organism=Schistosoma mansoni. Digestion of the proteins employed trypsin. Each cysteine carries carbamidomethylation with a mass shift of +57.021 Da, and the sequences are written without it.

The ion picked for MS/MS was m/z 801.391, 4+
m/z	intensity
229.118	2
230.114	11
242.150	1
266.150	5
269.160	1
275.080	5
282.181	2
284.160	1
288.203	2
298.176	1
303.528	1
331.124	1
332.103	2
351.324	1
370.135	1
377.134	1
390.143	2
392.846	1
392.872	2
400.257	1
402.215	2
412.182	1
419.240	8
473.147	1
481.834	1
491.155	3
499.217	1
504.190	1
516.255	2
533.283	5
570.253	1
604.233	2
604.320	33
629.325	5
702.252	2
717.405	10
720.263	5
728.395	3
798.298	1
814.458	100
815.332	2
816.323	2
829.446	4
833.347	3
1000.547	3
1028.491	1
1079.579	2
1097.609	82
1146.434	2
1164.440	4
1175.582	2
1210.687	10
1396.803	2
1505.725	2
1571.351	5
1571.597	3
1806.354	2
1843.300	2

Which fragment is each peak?
* 419.240 = y(3)
* 533.283 = y(4)
* 604.320 = y(5)
* 717.405 = y(6)
* 814.458 = y(7)
* 1097.609 = y(10)
* 1210.687 = y(11)
* 230.114 = b(2)
* 390.143 = b(3)
* 504.190 = b(4)
* 720.263 = b(6)
* 833.347 = b(7)
* 1164.440 = b(10)
* 402.215 = y(3)-NH3
* 516.255 = y(4)-NH3
* 702.252 = b(6)-H2O
* 815.332 = b(7)-H2O
* 816.323 = b(7)-NH3
* 1146.434 = b(10)-H2O
* 1505.725 = b(28)-H2O^2+
* 229.118 = internal DL
* 266.150 = internal PSV-H2O
* 275.080 = internal CN
* 282.181 = internal PIA
* 284.160 = internal PSV
* 298.176 = internal IPS
* 331.124 = internal NTD
* 332.103 = internal CNG
* 400.257 = internal TGKI
* 491.155 = internal CNTD

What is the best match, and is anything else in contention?
TQCNTDLCNGLTVDNTGKIPSVPIANPFR - strong, 90%

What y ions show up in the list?
y3, y4, y5, y6, y7, y10 and y11.

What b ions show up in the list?
b2, b3, b4, b6, b7 and b10.